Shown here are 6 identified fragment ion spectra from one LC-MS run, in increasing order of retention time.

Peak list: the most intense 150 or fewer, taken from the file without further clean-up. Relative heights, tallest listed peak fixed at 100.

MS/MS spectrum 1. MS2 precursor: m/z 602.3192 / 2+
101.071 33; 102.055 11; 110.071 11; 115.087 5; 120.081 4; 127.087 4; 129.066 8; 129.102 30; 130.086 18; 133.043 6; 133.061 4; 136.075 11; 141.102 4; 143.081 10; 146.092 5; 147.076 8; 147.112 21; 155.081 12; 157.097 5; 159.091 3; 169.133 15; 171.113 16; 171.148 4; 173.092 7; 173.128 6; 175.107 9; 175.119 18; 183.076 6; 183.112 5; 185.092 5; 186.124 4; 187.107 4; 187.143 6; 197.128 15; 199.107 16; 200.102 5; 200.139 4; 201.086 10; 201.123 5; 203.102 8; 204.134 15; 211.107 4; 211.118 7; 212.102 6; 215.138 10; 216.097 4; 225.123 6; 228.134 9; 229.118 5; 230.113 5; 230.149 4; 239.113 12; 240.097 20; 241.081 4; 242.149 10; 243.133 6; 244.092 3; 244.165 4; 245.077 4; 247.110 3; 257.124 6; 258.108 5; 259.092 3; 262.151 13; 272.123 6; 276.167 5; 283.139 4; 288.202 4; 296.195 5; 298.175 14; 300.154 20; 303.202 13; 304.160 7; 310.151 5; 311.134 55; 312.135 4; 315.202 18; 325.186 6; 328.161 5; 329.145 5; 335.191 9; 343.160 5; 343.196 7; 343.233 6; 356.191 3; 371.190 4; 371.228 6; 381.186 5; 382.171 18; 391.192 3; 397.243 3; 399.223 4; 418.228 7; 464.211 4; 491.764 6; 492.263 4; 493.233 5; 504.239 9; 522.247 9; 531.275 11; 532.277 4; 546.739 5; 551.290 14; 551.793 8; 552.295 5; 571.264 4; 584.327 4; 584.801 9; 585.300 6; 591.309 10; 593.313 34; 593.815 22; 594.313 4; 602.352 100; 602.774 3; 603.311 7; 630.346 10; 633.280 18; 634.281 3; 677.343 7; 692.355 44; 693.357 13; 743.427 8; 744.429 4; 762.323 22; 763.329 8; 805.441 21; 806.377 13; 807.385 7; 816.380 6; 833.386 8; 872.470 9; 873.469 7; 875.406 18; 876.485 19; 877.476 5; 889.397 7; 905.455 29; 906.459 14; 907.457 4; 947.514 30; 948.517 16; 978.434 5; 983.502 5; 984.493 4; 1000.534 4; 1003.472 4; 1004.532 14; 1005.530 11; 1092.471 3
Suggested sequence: QQAAITTVESR
Assignment confidence: 99%
Annotation:
175.119 y_1
262.151 y_2
391.192 y_3
591.309 y_5
692.355 y_6
805.441 y_7
876.485 y_8
947.514 y_9
257.124 b_2
328.161 b_3
239.113 b_2-H2O
240.097 b_2-NH3
310.151 b_3-H2O
311.134 b_3-NH3
381.186 b_4-H2O
382.171 b_4-NH3
101.071 a_1
593.313 precursor-H2O++
102.055 immonium E
312.135 b_3-NH3 isotope
593.815 precursor-H2O++ isotope
594.313 precursor-H2O++ 2nd isotope
693.357 y_6 isotope
948.517 y_9 isotope

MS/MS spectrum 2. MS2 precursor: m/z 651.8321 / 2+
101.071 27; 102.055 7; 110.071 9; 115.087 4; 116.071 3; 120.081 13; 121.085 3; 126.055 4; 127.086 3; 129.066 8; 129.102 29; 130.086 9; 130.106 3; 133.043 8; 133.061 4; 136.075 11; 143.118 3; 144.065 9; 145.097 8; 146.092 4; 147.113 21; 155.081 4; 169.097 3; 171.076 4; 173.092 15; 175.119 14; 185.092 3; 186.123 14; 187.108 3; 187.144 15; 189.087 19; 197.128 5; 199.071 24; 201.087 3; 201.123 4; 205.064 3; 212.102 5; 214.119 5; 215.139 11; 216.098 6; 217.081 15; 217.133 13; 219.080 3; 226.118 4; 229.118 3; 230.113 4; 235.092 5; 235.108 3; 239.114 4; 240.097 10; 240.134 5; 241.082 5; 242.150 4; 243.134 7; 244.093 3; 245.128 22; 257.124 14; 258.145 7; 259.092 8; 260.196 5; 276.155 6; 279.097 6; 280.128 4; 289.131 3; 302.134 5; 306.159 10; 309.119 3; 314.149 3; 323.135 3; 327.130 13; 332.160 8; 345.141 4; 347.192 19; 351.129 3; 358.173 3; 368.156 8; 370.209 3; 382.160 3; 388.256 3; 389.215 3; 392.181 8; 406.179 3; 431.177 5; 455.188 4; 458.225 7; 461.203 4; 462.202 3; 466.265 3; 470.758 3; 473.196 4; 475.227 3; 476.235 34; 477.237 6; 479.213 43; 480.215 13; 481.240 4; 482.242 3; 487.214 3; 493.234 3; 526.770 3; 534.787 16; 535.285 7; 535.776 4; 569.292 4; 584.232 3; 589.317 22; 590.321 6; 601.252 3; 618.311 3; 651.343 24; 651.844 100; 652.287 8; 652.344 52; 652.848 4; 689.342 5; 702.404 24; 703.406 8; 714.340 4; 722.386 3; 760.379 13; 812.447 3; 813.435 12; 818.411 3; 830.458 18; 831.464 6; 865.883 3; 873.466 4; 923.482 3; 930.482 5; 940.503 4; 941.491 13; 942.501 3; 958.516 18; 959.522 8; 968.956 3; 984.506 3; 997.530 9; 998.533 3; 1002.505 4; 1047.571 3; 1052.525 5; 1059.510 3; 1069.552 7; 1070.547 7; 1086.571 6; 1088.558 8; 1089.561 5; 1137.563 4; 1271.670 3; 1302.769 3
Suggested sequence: DTQQQLIEAEK
Assignment confidence: 99%
Annotation:
147.113 y_1
276.155 y_2
347.192 y_3
476.235 y_4
589.317 y_5
702.404 y_6
830.458 y_7
958.516 y_8
1086.571 y_9
217.081 b_2
345.141 b_3
473.196 b_4
601.252 b_5
714.340 b_6
129.102 y_1-H2O
130.086 y_1-NH3
258.145 y_2-H2O
458.225 y_4-H2O
812.447 y_7-H2O
813.435 y_7-NH3
940.503 y_8-H2O
941.491 y_8-NH3
470.758 y_8-H2O++
1069.552 y_9-NH3
534.787 y_9-H2O++
199.071 b_2-H2O
327.130 b_3-H2O
455.188 b_4-H2O
584.232 b_5-NH3
189.087 a_2
358.173 internal TQQ
370.209 internal QQL
101.071 immonium Q
102.055 immonium E
130.106 y_1-H2O isotope
477.237 y_4 isotope
535.285 y_9-H2O++ isotope
590.321 y_5 isotope
703.406 y_6 isotope
831.464 y_7 isotope
942.501 y_8-NH3 isotope
959.522 y_8 isotope
1070.547 y_9-NH3 isotope

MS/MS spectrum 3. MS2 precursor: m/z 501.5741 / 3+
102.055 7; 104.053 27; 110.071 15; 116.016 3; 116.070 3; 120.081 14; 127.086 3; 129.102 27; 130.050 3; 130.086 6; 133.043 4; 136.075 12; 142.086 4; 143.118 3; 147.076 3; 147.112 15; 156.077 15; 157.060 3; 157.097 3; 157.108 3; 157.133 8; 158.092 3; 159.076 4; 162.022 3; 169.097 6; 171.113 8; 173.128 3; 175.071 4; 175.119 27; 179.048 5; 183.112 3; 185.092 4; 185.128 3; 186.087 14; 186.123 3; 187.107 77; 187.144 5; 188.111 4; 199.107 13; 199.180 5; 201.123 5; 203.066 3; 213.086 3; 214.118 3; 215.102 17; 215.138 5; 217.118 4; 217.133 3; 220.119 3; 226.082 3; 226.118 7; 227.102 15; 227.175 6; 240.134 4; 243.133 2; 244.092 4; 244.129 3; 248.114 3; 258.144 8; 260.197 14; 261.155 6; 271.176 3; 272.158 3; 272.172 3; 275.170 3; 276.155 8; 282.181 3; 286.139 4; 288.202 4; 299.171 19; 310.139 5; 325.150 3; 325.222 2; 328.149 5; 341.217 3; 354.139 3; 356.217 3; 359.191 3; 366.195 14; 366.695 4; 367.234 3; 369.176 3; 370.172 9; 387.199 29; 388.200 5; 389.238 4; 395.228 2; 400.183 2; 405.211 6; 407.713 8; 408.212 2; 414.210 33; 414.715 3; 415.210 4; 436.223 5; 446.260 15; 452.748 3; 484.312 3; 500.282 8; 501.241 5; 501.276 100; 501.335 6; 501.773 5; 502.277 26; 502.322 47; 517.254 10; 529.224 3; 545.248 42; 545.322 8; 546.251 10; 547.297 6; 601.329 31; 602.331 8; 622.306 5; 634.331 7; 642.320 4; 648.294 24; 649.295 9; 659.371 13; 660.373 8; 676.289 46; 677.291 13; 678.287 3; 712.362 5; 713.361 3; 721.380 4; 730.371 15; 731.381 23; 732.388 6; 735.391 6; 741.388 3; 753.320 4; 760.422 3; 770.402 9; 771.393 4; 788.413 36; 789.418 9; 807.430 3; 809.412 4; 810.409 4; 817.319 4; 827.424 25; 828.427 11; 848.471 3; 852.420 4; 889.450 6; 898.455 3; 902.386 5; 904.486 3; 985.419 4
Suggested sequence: RQEMMPETLPDR
Assignment confidence: 99%
Annotation:
175.119 y_1
387.199 y_3
601.329 y_5
730.371 y_6
827.424 y_7
414.210 b_3
545.248 b_4
676.289 b_5
902.386 b_7
157.108 y_1-H2O
158.092 y_1-NH3
370.172 y_3-NH3
712.362 y_6-H2O
809.412 y_7-H2O
405.211 y_7-H2O++
985.419 b_8-H2O
517.254 a_4
648.294 a_5
310.139 internal PET-H2O
328.149 internal PET
102.055 immonium E
104.053 immonium M
388.200 y_3 isotope
415.210 b_3 isotope
546.251 b_4 isotope
602.331 y_5 isotope
649.295 a_5 isotope
677.291 b_5 isotope
713.361 y_6-H2O isotope
828.427 y_7 isotope

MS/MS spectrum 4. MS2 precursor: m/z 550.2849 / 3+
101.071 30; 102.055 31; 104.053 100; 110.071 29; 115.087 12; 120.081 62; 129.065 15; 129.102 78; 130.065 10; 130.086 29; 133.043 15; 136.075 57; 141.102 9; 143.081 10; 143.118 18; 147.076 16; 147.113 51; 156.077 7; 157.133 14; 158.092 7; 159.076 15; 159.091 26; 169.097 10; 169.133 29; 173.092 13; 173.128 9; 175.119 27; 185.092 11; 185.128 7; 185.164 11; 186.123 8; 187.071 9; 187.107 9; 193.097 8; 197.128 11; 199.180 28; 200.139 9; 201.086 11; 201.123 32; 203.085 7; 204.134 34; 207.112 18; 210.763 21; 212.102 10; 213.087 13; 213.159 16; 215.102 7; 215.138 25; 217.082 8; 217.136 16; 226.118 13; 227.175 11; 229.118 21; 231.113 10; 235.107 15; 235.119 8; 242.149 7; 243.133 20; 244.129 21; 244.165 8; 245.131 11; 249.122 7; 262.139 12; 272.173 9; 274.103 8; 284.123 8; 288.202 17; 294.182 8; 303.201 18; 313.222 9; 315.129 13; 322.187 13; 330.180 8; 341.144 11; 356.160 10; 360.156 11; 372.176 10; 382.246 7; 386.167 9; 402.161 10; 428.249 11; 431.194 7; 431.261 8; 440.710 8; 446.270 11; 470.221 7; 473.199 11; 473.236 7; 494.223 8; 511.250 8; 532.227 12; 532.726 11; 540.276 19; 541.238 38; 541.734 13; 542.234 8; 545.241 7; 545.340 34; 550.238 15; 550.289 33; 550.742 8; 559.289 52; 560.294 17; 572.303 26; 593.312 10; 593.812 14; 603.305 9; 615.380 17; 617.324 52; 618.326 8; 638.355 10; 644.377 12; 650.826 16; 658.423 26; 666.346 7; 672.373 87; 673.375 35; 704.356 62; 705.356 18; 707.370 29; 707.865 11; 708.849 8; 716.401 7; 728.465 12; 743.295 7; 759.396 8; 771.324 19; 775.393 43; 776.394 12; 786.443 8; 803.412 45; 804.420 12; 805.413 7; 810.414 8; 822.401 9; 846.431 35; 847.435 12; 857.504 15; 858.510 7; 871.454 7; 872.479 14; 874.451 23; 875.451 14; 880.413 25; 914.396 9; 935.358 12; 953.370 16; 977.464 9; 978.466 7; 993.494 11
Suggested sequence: KALDMIMAASGEQVGK
Assignment confidence: 99%
Annotation:
147.113 y_1
204.134 y_2
303.201 y_3
431.261 y_4
617.324 y_6
704.356 y_7
775.393 y_8
846.431 y_9
977.464 y_10
200.139 b_2
313.222 b_3
428.249 b_4
559.289 b_5
672.373 b_6
803.412 b_7
874.451 b_8
129.102 y_1-H2O
130.086 y_1-NH3
186.123 y_2-H2O
187.107 y_2-NH3
644.377 a_6
274.103 internal SGE
315.129 internal GEQ
360.156 internal LDM
402.161 internal SGEQ
431.194 internal ALDM
101.071 immonium Q
102.055 immonium E
104.053 immonium M
560.294 b_5 isotope
618.326 y_6 isotope
673.375 b_6 isotope
705.356 y_7 isotope
776.394 y_8 isotope
804.420 b_7 isotope
847.435 y_9 isotope
875.451 b_8 isotope
978.466 y_10 isotope

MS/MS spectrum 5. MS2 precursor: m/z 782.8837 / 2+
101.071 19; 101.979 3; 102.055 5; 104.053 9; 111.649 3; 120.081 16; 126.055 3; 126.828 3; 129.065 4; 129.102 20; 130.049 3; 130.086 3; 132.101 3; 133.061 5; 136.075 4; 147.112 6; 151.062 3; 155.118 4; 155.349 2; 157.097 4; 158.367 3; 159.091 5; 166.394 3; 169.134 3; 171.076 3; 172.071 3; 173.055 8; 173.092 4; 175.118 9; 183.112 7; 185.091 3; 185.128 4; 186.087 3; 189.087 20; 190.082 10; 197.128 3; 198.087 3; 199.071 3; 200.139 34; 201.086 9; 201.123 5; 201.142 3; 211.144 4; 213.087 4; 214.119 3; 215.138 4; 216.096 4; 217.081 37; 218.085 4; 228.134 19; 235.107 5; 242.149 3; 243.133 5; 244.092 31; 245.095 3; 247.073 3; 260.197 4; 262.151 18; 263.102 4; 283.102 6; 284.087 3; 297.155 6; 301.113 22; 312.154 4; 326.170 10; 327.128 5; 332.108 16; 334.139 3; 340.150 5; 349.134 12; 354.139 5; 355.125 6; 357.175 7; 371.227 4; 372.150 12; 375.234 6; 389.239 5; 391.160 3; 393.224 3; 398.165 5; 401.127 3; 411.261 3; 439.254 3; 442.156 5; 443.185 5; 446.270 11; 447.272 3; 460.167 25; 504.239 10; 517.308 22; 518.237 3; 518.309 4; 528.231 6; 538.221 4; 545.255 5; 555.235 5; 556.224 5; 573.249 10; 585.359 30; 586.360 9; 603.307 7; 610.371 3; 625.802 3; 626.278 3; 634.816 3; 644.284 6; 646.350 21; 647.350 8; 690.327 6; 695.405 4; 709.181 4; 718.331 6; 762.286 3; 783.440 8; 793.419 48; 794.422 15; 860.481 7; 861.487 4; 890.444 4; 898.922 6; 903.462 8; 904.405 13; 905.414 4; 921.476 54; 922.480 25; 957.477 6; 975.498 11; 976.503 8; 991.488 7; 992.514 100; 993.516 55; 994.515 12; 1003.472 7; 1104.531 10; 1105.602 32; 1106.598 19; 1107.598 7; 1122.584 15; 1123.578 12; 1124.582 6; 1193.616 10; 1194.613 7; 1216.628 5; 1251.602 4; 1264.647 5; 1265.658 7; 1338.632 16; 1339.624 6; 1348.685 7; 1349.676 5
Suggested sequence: SEDQLAQFEAAISR
Assignment confidence: 99%
Annotation:
175.118 y_1
262.151 y_2
375.234 y_3
446.270 y_4
517.308 y_5
646.350 y_6
793.419 y_7
921.476 y_8
992.514 y_9
1105.602 y_10
1348.685 y_12
217.081 b_2
332.108 b_3
460.167 b_4
573.249 b_5
644.284 b_6
903.462 y_8-H2O
1216.628 y_11-NH3
199.071 b_2-H2O
442.156 b_4-H2O
555.235 b_5-H2O
556.224 b_5-NH3
626.278 b_6-H2O
189.087 a_2
545.255 a_5
173.092 internal EA-CO
183.112 internal IS-H2O
185.128 internal LA
201.086 internal EA
201.123 internal IS
216.096 internal DQ-CO
242.149 internal QL
244.092 internal DQ
357.175 internal DQL
101.071 immonium Q
102.055 immonium E
120.081 immonium F
218.085 b_2 isotope
245.095 internal DQ isotope
447.272 y_4 isotope
518.309 y_5 isotope
647.350 y_6 isotope
794.422 y_7 isotope
922.480 y_8 isotope
993.516 y_9 isotope
994.515 y_9 2nd isotope
1106.598 y_10 isotope
1107.598 y_10 2nd isotope

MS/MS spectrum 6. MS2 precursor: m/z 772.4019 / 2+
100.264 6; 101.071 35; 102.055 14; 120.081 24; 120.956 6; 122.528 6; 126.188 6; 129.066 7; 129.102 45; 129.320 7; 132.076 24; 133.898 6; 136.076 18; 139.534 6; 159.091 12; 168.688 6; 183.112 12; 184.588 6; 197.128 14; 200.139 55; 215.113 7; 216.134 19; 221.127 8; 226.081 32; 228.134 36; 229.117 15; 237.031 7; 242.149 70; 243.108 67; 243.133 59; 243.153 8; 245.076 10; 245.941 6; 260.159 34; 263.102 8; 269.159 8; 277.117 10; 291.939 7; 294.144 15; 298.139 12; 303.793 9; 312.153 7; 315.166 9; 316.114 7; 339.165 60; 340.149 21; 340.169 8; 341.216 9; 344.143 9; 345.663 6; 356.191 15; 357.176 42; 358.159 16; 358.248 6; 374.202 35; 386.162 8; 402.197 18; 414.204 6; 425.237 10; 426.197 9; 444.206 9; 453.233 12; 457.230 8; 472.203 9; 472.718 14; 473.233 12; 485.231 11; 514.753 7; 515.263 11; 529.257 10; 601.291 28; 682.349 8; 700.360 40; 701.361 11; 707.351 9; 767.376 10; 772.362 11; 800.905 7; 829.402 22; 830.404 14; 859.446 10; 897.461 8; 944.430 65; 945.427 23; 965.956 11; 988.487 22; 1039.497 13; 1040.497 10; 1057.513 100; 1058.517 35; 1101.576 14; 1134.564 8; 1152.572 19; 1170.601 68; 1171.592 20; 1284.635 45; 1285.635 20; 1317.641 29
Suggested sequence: SKADAQVEDLLNQL
Assignment confidence: 99%
Annotation:
260.159 y_2
374.202 y_3
216.134 b_2
402.197 b_4
473.233 b_5
601.291 b_6
700.360 b_7
829.402 b_8
944.430 b_9
472.718 b_9++
1057.513 b_10
529.257 b_10++
1170.601 b_11
1284.635 b_12
242.149 y_2-H2O
243.133 y_2-NH3
356.191 y_3-H2O
357.176 y_3-NH3
269.159 b_3-H2O
682.349 b_7-H2O
1039.497 b_10-H2O
315.166 internal KAD
340.149 internal EDL-H2O
341.216 internal LLN
344.143 internal VED
358.159 internal EDL
457.230 internal VEDL
472.203 internal QVED
101.071 immonium Q
102.055 immonium E
243.153 y_2-H2O isotope
701.361 b_7 isotope
830.404 b_8 isotope
945.427 b_9 isotope
1040.497 b_10-H2O isotope
1058.517 b_10 isotope
1285.635 b_12 isotope

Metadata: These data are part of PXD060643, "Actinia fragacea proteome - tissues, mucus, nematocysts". Sample from Actinia fragacea. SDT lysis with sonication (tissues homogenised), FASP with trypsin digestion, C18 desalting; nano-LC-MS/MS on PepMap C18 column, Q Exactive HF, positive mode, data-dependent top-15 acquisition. Recorded for this sample: extract: SDT buffer protein extract, trypsin digest. Digestion: trypsin. The spectra were recorded on Q Exactive HF.